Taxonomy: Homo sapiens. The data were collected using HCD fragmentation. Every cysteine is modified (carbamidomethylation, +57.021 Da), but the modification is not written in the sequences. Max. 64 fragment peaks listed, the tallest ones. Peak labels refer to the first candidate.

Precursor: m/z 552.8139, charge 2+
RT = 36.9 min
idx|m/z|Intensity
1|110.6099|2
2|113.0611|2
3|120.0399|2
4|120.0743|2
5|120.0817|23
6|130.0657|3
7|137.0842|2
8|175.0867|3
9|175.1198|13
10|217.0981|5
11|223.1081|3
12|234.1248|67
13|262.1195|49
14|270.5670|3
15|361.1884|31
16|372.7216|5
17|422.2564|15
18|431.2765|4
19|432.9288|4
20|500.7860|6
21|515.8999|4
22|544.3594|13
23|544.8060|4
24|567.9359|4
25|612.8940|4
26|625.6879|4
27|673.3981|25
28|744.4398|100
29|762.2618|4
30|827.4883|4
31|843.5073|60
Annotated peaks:
ion	m/z
y1 +R	175.1198
y3 +QK	431.2765
y4 +I	544.3594
y5 +E	673.3981
y6 +A	744.4398
y6(2+)	372.7216
y7 +V	843.5073
y7(2+)	422.2564
b2 +NF	262.1195
b3 +V	361.1884
a2	234.1248
immonium F	120.0817
Candidate: NFVAEIQKR
How sure: 0.99
Alternative assignments: -
Elemental formula: C49H81N15O14 | Calculated monoisotopic mass: 1103.6087 Da | Intensity explained: 86% | Protein's organism: Homo sapiens | Measured neutral mass: 1103.613 Da